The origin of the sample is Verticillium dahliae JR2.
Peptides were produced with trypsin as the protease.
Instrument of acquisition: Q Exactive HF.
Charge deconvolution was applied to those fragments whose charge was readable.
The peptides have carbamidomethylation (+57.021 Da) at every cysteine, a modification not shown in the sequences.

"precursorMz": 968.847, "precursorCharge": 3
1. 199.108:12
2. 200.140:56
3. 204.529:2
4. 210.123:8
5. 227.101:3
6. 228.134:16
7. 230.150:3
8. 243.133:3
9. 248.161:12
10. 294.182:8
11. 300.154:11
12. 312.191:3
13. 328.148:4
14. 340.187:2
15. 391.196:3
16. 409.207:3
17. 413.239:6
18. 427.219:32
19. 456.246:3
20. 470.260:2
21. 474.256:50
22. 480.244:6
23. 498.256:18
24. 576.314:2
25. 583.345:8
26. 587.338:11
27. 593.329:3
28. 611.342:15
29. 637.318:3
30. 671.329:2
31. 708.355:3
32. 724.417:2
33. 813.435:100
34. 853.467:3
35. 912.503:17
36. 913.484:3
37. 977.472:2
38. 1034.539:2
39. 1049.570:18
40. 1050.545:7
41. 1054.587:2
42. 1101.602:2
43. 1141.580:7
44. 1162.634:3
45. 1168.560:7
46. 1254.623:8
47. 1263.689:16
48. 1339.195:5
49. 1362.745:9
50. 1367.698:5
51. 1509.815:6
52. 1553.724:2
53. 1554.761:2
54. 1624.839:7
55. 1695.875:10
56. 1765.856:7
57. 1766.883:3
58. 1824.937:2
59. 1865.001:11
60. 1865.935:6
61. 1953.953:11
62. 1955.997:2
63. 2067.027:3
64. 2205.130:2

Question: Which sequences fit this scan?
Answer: QVPTLDALLEEADFVTLHVPELPETK
Assignment confidence: confident

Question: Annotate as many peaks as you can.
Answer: 248.161 (y2), 474.256 (y4), 587.338 (y5), 813.435 (y7), 912.503 (y8), 1049.570 (y9), 1162.634 (y10), 1263.689 (y11), 1362.745 (y12), 1509.815 (y13), 1624.839 (y14), 1695.875 (y15), 1824.937 (y16), 1953.953 (y17), 2067.027 (y18), 1339.195 (y24²⁺), 228.134 (b2), 230.150 (y2-H2O), 456.246 (y4-H2O), 210.123 (b2-H2O), 409.207 (b4-NH3), 637.318 (b6-NH3), 708.355 (b7-NH3), 200.140 (a2), 199.108 (PT internal), 227.101 (PE internal), 243.133 (LE internal), 294.182 (PTL-H2O internal), 300.154 (LDA internal), 312.191 (PTL internal), 328.148 (PET internal), 340.187 (PEL internal), 413.239 (LDAL internal), 427.219 (PTLD internal), 498.256 (PTLDA internal)